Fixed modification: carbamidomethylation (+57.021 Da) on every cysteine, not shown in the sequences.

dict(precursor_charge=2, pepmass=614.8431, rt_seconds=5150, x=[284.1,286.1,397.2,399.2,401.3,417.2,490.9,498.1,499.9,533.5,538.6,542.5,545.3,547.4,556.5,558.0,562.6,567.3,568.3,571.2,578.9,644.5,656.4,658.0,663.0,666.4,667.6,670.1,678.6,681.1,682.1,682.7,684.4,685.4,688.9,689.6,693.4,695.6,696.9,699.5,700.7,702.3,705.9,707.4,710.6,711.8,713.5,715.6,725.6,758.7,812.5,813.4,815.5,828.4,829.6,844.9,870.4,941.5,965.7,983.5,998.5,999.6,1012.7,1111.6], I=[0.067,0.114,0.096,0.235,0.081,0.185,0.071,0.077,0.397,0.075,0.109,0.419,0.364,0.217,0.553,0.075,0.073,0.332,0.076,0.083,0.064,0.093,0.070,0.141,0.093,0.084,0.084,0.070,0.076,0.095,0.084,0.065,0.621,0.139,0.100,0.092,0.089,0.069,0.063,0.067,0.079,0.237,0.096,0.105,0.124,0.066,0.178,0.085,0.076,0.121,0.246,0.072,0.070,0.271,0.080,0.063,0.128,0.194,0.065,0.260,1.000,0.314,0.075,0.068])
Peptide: DTSLKPGEIGIV
Estimated confidence: 0.99
Modifications: none | Elemental formula: C54H93N13O19 | Calculated monoisotopic mass: 1227.6711 Da | Cleavages seen: 8 of 11 | From protein: Sulfide:quinone oxidoreductase, mitochondrial (hmt2, O94284) | Residues: 63-74 | Organism: Schizosaccharomyces pombe | Order not fixed by the main ion series: D1-T2, S3-L4, P6-G7
What each peak is:
* 286.1 = b3-18
* 399.2 = b4-18
* 401.3 = y4
* 417.2 = b4
* 499.9 = b10^2
* 545.3 = b5
* 556.5 = b11^2
* 666.4 = y7-18
* 684.4 = y7
* 685.4 = y7 13C
* 699.5 = b7
* 812.5 = y8
* 813.4 = y8 13C
* 828.4 = b8
* 829.6 = b8 13C
* 941.5 = b9
* 998.5 = b10
* 999.6 = b10 13C
* 1012.7 = y10
* 1111.6 = b11

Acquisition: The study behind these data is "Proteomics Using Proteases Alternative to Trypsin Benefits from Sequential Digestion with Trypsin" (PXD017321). The sample was obtained from Schizosaccharomyces pombe OY26. The sample: strain: oy26; material: whole cell lysate; extract: in-gel digest with AspN. Proteins were cut into peptides with Asp-N. The measurements used LTQ Orbitrap Elite as the mass spectrometer and CID for fragmentation. Fragment masses are of low resolution, good to about 0.5 m/z.